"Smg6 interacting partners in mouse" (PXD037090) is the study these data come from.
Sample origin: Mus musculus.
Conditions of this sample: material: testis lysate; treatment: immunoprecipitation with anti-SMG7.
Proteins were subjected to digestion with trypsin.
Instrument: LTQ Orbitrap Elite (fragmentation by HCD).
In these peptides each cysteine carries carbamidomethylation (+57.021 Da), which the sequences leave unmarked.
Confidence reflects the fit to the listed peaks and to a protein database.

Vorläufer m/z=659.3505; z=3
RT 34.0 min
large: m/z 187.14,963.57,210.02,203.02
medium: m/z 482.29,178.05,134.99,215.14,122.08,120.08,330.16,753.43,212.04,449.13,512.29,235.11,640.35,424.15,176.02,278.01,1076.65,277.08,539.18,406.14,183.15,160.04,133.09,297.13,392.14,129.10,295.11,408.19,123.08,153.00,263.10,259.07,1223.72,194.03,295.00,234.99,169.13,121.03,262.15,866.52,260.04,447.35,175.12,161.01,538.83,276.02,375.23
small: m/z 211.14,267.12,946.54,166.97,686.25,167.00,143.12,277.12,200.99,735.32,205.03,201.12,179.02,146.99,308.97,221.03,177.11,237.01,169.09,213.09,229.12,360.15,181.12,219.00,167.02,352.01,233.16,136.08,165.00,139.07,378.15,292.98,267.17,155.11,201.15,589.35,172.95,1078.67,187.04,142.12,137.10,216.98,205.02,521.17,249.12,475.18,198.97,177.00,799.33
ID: TLDFEM[Oxidation]FLPILQHISR
Estimated confidence: 99%
Could also be: nothing close
Calculated monoisotopic mass: 1975.0237 Da; Explained intensity: 55%; Bond coverage: 12 of 15; Precursor neutral mass: 1975.030 Da; Order not fixed by the main ion series: T1-L2, F4-M6
Fragment annotation:
120.08: imm F
175.12: y1
183.15: LP-CO internal
187.14: a2
201.12: IS internal
211.14: LP internal
215.14: b2
229.12: LD internal
235.11: DF-CO internal
249.12: FE-CO internal
259.07: EM[Oxidation]-H2O internal
262.15: y2
263.10: DF internal
267.12: M[Oxidation]F-CO internal
277.08: EM[Oxidation] internal
277.12: FE internal
295.11: M[Oxidation]F internal
330.16: b3
375.23: y3
392.14: DFE internal
406.14: FEM[Oxidation]-H2O internal
408.19: M[Oxidation]FL internal
424.15: FEM[Oxidation] internal
482.29: y8 2+
512.29: y4
538.83: y9 2+
539.18: DFEM[Oxidation] internal
589.35: PILQH internal
640.35: y5
753.43: y6
866.52: y7
946.54: y8-NH3
963.57: y8
1076.65: y9
1223.72: y10